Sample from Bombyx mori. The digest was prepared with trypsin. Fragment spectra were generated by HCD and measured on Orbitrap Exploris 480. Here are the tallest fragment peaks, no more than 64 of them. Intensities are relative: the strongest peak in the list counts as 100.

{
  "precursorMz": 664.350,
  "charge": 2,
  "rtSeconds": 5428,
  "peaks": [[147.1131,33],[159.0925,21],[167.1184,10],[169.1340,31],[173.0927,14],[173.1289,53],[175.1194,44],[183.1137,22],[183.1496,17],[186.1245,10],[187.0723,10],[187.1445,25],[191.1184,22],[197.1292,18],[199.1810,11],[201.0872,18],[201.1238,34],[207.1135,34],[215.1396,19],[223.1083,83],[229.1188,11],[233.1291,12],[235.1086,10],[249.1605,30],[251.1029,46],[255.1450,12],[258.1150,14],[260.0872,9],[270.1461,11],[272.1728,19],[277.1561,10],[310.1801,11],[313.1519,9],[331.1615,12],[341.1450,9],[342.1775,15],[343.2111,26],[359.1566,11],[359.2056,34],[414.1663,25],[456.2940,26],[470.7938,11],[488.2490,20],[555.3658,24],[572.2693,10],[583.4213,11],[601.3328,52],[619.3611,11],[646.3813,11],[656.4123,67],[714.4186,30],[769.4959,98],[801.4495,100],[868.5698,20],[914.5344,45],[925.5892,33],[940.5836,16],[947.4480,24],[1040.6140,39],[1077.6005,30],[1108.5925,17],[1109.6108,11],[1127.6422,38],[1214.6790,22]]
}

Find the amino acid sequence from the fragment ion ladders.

The precursor is at m/z 664.350, its charge is 2+, and its neutral mass is 1326.685 Da.

From the C-terminus, the y series, with water plus one proton (19.018) as its origin:
y1 175.1194: +156.1016 = R
y3 359.2056: +184.0862 = tentatively P + S, order unknown
y4 488.2490: +129.0434 = E
y5 601.3328: +113.0838 = L/I
y6 714.4186: +113.0858 = L/I
y7 801.4495: +87.0309 = S
y8 914.5344: +113.0849 = L/I
y9 1077.6005: +163.0661 = Y
Mass difference, last y ion to MH+: 250.09 = tentatively S + Y, order unknown

From a start of one proton (1.007), the b ions read from the N-terminal end:
b2 251.1029: +250.0956 = tentatively S + Y, order unknown
b3 414.1663: +163.0634 = Y

What the steps support is [250.0956]YLSLLE[184.0862]R; they leave the rest open. I and L are not distinguished.

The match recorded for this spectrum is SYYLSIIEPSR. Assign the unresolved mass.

SY weighs 250.095, for the gap of 250.0956.
PS weighs 184.085, for the gap of 184.0862.
The peptide's calculated mass is 1326.682 Da.

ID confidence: firm, 98%
Interpreted peaks: 801.4495 y7; 223.1083 a2; 601.3328 y5; 251.1029 b2; 914.5344 y8; 175.1194 y1; 359.2056 y3; 1077.6005 y9; 714.4186 y6; 414.1663 b3; 488.2490 y4; 342.1775 y3-NH3
Probable second peptide in the scan: LSSDGVLTVIAPR, 2+, precursor 664.38. Ions: 201.1238 b2; 272.1728 y2; 343.2111 y3; 456.2940 y4; 555.3658 y5; 656.4123 y6; 769.4959 y7; 868.5698 y8; 925.5892 y9; 1040.6140 y10; 1127.6422 y11; 1214.6790 y12